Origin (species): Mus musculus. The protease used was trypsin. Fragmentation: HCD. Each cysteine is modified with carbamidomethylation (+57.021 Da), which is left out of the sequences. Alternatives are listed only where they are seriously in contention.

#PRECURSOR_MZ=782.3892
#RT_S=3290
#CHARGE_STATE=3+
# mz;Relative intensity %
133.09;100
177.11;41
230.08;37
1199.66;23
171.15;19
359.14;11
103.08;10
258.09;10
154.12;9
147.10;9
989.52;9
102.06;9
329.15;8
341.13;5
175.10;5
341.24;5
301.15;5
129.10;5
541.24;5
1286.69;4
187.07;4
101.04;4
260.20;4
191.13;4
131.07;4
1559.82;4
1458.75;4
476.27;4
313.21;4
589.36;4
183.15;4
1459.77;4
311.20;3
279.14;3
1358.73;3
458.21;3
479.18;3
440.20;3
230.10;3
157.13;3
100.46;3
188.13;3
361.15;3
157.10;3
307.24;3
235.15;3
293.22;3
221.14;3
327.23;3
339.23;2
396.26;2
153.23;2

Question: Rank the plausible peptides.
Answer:
* [+43.0058]-GEVPCTVTTASPLDDAVLSELK [0.85]
* another sequence or form [0.15]

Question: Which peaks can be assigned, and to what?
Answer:
101.04,b1+
102.06,E immonium
129.10,y1-H2O+
230.08,b2+
260.20,y2+
301.15,a3+
329.15,b3+
341.13,internal PCT-H2O
359.14,internal PCT
458.21,internal VPCT
476.27,y4+
589.36,y5+
989.52,y9+
1199.66,y11+
1286.69,y12+
1559.82,y15+

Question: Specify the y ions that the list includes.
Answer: y2, y4, y5, y9, y11, y12 and y15.

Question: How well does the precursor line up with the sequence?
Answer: The theoretical m/z is 782.3895, which gives an error of -0.4 ppm.